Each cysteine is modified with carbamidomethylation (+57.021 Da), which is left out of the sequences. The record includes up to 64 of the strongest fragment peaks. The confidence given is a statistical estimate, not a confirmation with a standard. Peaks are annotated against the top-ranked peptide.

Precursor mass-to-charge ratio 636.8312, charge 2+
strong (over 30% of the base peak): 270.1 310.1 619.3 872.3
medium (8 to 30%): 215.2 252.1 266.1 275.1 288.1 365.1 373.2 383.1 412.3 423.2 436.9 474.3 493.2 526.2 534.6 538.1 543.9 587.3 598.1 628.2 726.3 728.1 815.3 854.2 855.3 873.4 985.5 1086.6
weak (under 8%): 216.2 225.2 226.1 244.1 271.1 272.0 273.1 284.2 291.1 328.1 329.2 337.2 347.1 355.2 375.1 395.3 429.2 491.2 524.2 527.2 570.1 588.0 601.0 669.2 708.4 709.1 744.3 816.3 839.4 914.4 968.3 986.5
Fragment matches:
| m/z | ion |
|---|---|
| 270.1 | b3-H2O |
| 275.1 | y2 |
| 288.1 | b3 |
| 365.1 | y6^2 |
| 373.2 | a4 |
| 383.1 | b4-H2O |
| 412.3 | y3 |
| 436.9 | y8^2 |
| 493.2 | y9^2 |
| 526.2 | y4 |
| 543.9 | y10^2 |
| 587.3 | y11^2 |
| 815.3 | y7 |
| 816.3 | y7 13C |
| 855.3 | y8-NH3 |
| 872.3 | y8 |
| 873.4 | y8 13C |
| 985.5 | y9 |
| 986.5 | y9 13C |
| 1086.6 | y10 |
Match: VSTIGSSDNHKK
Match probability: 99%
Modified residues: none
Chemical formula: C52H89N17O20
Monoisotopic mass: 1271.6470 Da
Intensity explained: 50%
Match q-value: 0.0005
Species: Bacillus subtilis
Neutral mass: 1271.648 Da
Specificity: one end was not made by the enzyme

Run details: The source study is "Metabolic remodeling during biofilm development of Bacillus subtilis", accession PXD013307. The analysed material came from Bacillus subtilis subsp. subtilis NCIB 3610 = ATCC 6051 = DSM 10. Experimental condition: strain: NCIB 3610; material: pellicle biofilm cells; time: 32 h. Protease for the digest: trypsin. For these spectra the fragmentation method was HCD. Fragments were measured at unit resolution, so match them within 0.5 m/z.